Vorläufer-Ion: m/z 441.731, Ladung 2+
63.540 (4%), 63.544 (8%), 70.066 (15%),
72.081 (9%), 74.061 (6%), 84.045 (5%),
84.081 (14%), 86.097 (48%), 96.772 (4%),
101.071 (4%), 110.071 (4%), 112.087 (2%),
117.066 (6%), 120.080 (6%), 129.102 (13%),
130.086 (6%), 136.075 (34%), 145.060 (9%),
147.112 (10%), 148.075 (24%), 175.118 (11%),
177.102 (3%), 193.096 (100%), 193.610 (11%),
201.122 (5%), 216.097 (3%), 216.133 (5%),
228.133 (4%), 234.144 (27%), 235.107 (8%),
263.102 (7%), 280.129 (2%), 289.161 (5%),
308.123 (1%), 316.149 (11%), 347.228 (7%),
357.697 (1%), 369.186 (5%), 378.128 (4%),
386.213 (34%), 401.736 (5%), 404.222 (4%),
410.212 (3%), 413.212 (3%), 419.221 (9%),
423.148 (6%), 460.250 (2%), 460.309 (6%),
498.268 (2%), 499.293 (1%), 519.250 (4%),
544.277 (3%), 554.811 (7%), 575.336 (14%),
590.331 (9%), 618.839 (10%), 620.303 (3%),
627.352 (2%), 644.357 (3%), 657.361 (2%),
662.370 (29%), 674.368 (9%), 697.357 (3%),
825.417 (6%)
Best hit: (+57.02)-YSDLISK, 0.85
Mods: carbamidomethylation on the N-terminus
Monoisotopic mass: 881.4494 Da
Cleavages seen: 6 of 6
Residues the ladder does not order: none
Peak annotations:
84.081  imm. K-NH3
86.097  imm. L/I
129.102  y(1)-H2O
130.086  y(1)-NH3
136.075  imm. Y
147.112  y(1)
193.096  a(1)
201.122  IS internal
216.133  y(2)-H2O
234.144  y(2)
280.129  a(2)
308.123  b(2)
316.149  SDL internal
347.228  y(3)
423.148  b(3)
460.309  y(4)
575.336  y(5)
644.357  y(6)-H2O
662.370  y(6)

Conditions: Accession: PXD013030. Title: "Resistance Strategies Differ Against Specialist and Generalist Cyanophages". Sample conditions: organism: Synechococcus; treatment: cyanophage infection. The proteins had been digested by trypsin. Fragmentation was carried out by HCD, with Q Exactive as the instrument.